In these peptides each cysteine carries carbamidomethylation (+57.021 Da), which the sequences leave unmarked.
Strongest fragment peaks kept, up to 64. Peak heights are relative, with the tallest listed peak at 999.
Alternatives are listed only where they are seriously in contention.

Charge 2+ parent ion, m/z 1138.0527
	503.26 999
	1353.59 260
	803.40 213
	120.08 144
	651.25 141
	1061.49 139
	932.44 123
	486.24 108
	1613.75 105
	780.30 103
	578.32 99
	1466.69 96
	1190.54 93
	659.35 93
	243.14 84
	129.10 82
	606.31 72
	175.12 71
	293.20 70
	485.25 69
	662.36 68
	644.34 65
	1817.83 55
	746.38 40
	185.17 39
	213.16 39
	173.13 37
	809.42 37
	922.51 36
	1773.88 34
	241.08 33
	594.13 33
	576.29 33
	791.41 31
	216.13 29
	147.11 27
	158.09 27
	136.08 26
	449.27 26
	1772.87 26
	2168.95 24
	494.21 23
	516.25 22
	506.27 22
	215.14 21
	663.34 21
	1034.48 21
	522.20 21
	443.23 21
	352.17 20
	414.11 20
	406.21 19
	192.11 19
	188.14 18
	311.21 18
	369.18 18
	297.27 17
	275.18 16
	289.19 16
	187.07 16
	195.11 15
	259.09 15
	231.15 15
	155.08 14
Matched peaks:
175.12	y(1)
406.21	y(4)
503.26	y(5)
659.35	y(7)
746.38	y(8)
803.40	y(9)
932.44	y(10)
1061.49	y(11)
1190.54	y(12)
1353.59	y(13)
1466.69	y(14)
1613.75	y(15)
1817.83	y(17)
216.13	b(2)
662.36	b(6)
809.42	b(7)
922.51	b(8)
1772.87	b(16)
158.09	y(1)-NH3
485.25	y(5)-H2O
486.24	y(5)-NH3
311.21	b(3)-H2O
644.34	b(6)-H2O
791.41	b(7)-H2O
663.34	b(11)-H2O++
188.14	a(2)
155.08	internal-PG
187.07	internal-EG
215.14	internal-LE-CO
241.08	internal-EE-H2O
243.14	internal-LE
259.09	internal-EE
352.17	internal-GFF
120.08	Imm-F
136.08	Imm-Y
1773.88	b(16) isotope
Ranking:
* KSLEGFFIYEEEGSGVPGSSR [firm, 99%]
PTMs: none
Chemical formula: C101H151N25O35
Calculated mass: 2274.0804 Da
Share of listed intensity explained: 75%
Bond coverage: 14 of 20
From protein: Raftlin-2 (RFTN2, Q52LD8)
Position in protein: 315-335
Species: Homo sapiens
Measured neutral mass: 2274.091 Da
Residues whose order the peaks leave open: K1-S2, L3-E4, G5-F6, G15-V16, G18-S20

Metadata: Material from Homo sapiens was analysed. Method used for fragmentation: HCD.